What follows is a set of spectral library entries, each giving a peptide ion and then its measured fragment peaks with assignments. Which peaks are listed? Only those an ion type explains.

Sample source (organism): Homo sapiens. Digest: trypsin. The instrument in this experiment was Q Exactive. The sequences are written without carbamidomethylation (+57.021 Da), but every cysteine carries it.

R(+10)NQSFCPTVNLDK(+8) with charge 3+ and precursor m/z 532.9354
120.081	999	immonium F
133.043	483	immonium C(cam)
137.116	85	y1-H2O
155.127	83	y1
171.113	75	int PT-CO
181.097	86	int PT-H2O
183.113	56	int TV-H2O
199.108	59	int PT
201.124	49	int TV
205.113	49	b3++
214.119	94	int VN
228.135	87	int NL
239.624	204	b4-H2O++
248.629	59	b4++
270.154	110	y2
281.160	76	b2
381.224	47	a3
383.238	60	y3
397.728	49	y7++
409.219	167	b3
412.219	123	int PTVN
468.255	121	a4
478.240	230	b4-H2O
496.251	498	b4
497.283	194	y4
525.304	46	int PTVNL
596.349	112	y5
615.325	556	a5
643.320	486	b5
697.400	103	y6
775.358	113	a6
794.452	347	y7
803.349	75	b6
How sure: 99%

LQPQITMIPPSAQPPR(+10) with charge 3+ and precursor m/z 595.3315
157.097	55	int PS-CO
167.117	53	y1-H2O
185.092	51	int PS
185.127	439	y1
195.112	67	int PP
198.124	90	int QP-CO
225.122	52	b2-NH3
226.119	726	int QP
242.150	232	b2
282.180	840	y2
311.211	51	a3
328.170	74	int ITM-H2O
339.203	413	b3
346.180	90	int ITM
379.232	247	y3
381.710	407	y7++
384.187	58	int PSAQ
430.237	797	y8++
440.250	174	int PQIT
481.243	81	int PPSAQ
562.335	52	b5-H2O
563.324	52	b5-NH3
571.289	153	int PQITM
578.329	177	y5
665.363	295	y6
684.377	122	int PQITMI
762.414	999	y7
841.453	114	y8-H2O
859.465	940	y8
How sure: 99%

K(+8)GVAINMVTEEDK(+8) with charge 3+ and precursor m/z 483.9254
102.055	219	immonium E
104.053	801	immonium M
137.116	999	y1-H2O
155.127	746	y1
228.134	160	int GVA
270.154	498	y2
293.206	95	b3
364.244	336	b4
381.188	429	y3-H2O
399.196	212	y3
477.329	299	b5
510.227	180	y4-H2O
574.345	318	b6-NH3
591.370	397	b6
629.287	847	y5
722.413	255	b7
728.353	195	y6
How sure: 99%

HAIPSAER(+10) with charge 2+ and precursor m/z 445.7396
70.065	95	immonium P
84.045	91	immonium E-H2O
86.097	138	immonium L/I
102.055	39	immonium E
110.071	999	immonium H
181.109	379	a2
185.128	251	y1
209.104	855	b2
304.177	382	b3-H2O
322.187	96	b3
551.278	62	y5-H2O
569.294	336	y5
682.378	89	y6
753.414	64	y7
How sure: 98%